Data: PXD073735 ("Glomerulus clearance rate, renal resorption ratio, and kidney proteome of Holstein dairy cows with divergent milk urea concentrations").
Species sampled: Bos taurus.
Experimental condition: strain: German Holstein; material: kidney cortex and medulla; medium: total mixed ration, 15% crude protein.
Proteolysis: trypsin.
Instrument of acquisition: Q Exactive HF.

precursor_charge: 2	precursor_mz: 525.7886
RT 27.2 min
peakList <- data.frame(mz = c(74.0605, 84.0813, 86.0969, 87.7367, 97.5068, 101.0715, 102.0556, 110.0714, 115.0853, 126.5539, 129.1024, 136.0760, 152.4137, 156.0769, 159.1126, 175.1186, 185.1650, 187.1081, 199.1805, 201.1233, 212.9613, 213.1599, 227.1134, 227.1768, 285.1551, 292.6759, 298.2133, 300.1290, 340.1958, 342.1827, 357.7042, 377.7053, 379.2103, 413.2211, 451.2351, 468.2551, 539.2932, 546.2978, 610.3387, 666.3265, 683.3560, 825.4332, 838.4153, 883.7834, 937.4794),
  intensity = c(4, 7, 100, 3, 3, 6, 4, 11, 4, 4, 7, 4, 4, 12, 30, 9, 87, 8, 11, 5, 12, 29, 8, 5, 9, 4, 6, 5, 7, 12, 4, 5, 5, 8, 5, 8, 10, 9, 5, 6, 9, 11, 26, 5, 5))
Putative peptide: IVGGNAAQLAH, 99%
PTMs: none | Error: +0.8 ppm | Explained intensity: 60% | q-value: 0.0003 | Specificity: one end was not made by the enzyme
Assigned peaks:
* 156.08 = y1+
* 227.11 = y2+
* 340.20 = y3+
* 468.26 = y4+
* 539.29 = y5+
* 610.34 = y6+
* 838.42 = y9+
* 937.48 = y10+
* 213.16 = b2+
* 451.24 = y4-NH3+
* 185.17 = a2+
* 300.13 = GGNA internal
* 86.10 = immonium L/I
* 101.07 = immonium Q
* 110.07 = immonium H